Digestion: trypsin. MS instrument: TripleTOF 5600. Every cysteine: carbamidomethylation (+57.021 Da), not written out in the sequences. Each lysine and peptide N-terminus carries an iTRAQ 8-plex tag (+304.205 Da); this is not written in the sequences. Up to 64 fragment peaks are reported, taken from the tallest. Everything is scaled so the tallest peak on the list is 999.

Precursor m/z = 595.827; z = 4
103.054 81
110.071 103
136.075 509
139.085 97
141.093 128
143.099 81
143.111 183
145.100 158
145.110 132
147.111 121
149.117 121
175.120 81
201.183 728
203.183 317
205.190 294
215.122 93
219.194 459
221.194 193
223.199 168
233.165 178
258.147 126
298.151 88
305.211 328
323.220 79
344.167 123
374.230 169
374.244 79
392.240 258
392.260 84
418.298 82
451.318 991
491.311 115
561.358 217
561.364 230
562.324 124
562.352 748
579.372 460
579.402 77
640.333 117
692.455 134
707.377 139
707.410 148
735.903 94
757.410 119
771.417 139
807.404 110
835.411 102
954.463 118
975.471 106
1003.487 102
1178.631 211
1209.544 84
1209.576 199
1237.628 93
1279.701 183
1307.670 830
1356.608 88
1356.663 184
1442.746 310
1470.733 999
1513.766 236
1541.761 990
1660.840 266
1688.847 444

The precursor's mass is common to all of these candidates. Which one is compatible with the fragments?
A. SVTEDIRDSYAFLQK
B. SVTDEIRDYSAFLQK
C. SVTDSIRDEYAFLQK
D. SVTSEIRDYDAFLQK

Candidate C. Matched b and y ions stand at 9 for A, 9 for B, 11 for C and 8 for D.

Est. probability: 0.99
Interpreted peaks:
mz,ion
1470.733,b10
451.318,y1
1541.761,b11
1307.670,b9
562.352,y2-17
136.075,Y immonium
579.372,y2
1688.847,b12
305.211,whole tag
1442.746,a10
1660.840,a12
392.240,b1
1513.766,a11
561.364,y2-18
1178.631,b8
707.377,b4
692.455,y3
491.311,b2